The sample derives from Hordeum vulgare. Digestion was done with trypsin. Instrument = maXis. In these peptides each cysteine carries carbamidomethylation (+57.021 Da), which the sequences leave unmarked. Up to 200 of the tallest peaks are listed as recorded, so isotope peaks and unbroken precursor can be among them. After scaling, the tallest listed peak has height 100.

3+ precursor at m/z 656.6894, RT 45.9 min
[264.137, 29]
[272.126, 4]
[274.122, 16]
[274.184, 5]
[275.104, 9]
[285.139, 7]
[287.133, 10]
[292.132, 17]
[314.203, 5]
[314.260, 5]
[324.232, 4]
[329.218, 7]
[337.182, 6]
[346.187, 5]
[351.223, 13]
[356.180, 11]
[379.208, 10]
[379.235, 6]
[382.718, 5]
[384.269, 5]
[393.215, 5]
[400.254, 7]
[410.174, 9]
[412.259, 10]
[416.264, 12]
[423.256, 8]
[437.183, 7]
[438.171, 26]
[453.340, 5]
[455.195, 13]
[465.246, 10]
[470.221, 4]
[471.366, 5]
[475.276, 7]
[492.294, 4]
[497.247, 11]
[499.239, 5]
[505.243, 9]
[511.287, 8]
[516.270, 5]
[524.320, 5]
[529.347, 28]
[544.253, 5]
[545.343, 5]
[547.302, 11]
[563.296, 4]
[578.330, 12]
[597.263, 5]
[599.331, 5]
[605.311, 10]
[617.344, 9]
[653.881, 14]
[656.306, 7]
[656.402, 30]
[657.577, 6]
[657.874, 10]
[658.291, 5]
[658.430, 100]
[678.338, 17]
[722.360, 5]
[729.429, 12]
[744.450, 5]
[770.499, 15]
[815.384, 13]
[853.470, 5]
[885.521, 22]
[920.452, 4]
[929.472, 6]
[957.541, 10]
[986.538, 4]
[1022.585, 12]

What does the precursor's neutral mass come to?
1967.046 Da. Working: subtract the proton mass 1.00728 from the m/z, then multiply by 3.

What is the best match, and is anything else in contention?
QYYLQHIHDLQLQIR (very strong, 99%)

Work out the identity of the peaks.
y(3) +QIR = 416.264, y(4) +L = 529.347, y(6) +LQ = 770.499, y(7) +D = 885.521, y(8) +H = 1022.585, b(2) +QY = 292.132, b(3) +Y = 455.195, b(2)-18 = 274.122, b(2)-17 = 275.104, b(3)-18 = 437.183, b(3)-17 = 438.171, b(5)-18 = 678.338, b(6)-18 = 815.384, a(2) = 264.137, internal LQHI = 492.294, internal QHIH = 516.270

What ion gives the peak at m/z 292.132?
The peak at m/z 292.132 comes from b(2), that is, the first 2 residues (QY), charge 1+.

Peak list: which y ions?
y3, y4, y6, y7 and y8.

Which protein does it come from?
Predicted protein (LOC123407310, F2DC74), residues 38 to 52 (other genes whose proteins hold it: 1).

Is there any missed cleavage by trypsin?
No, none.